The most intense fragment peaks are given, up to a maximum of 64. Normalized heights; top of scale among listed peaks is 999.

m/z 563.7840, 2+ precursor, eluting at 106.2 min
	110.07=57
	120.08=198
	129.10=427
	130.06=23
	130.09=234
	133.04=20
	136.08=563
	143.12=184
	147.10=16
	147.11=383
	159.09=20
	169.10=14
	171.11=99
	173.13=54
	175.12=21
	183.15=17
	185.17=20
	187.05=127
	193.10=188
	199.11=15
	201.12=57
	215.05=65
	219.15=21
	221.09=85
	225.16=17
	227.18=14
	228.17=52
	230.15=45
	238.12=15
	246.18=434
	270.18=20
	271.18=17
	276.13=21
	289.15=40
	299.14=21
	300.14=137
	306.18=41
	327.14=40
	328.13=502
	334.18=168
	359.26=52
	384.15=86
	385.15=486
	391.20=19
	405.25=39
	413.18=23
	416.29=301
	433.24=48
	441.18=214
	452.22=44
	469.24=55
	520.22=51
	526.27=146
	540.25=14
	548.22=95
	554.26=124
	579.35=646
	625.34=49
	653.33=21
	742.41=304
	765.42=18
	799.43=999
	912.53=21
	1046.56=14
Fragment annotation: 147.11 -> y1, 246.18 -> y2, 359.26 -> y3, 416.29 -> y4, 579.35 -> y5, 742.41 -> y6, 799.43 -> y7, 912.53 -> y8, 215.05 -> b2, 328.13 -> b3, 385.15 -> b4, 548.22 -> b5, 129.10 -> y1-H2O, 130.09 -> y1-NH3, 228.17 -> y2-H2O, 187.05 -> a2, 300.14 -> a3, 520.22 -> a5, 143.12 -> internal LG-CO, 171.11 -> internal LG, 193.10 -> internal GY-CO, 221.09 -> internal GY, 270.18 -> internal GIV, 299.14 -> internal YY-CO, 327.14 -> internal YY, 334.18 -> internal LGY, 384.15 -> internal GYY, 433.24 -> internal YGIV, 441.18 -> internal GYYG, 136.08 -> immonium Y
Putative IDs:
* C[Pyro-carbamidomethyl]ALGYYGIVK [75%]
* anything else [25%]
Neutral mass: 1125.553 Da

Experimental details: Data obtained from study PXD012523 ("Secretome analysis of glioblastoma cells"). Organism(s): Homo sapiens. Conditions of this sample: strain: LN308 glioblastoma cell line; material: conditioned medium (secretome); medium: serum-free DMEM; extract: ethanol-precipitated proteins, tryptic digest. Peptides were generated by digestion with trypsin. Tandem mass spectra were obtained on Q Exactive by means of HCD fragmentation.